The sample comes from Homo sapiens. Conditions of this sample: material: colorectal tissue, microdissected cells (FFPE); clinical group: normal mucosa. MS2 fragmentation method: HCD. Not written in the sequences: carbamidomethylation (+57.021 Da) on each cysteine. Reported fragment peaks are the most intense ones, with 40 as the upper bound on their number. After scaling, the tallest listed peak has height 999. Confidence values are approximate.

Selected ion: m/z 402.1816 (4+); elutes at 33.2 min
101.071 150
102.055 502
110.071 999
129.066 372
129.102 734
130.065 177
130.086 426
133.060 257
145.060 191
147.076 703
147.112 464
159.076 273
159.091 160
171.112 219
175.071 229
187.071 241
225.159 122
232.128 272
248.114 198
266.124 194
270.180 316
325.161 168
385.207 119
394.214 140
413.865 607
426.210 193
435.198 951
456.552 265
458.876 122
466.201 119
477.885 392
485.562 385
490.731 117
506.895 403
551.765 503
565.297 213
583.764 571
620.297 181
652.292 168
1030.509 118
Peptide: SSGAHGEEGSARM(+15.99)WK
Assignment confidence: confident
Calculated monoisotopic mass: 1604.7002 Da; Intensity explained: 73%; Cleavages seen: 8 of 14; Order not shown by the fragments: G6-E7, G9-W14
What each peak is:
110.071 imm H
435.198 y(11)^3
129.102 y(1)-18
147.076 a(2)
583.764 y(10)^2
551.765 y(10)-64^2
102.055 imm E
147.112 y(1)
130.086 y(1)-17
506.895 y(14)^3
477.885 y(13)^3
129.066 internal-GA
159.076 internal-SA
187.071 internal-GE
175.071 b(2)
266.124 internal-GAH
426.210 y(7)^2
145.060 internal-SG
620.297 y(11)-64^2
652.292 y(11)^2
159.091 imm W
101.071 internal-GA-28
394.214 y(7)-64^2
458.876 y(12)^3
490.731 y(8)^2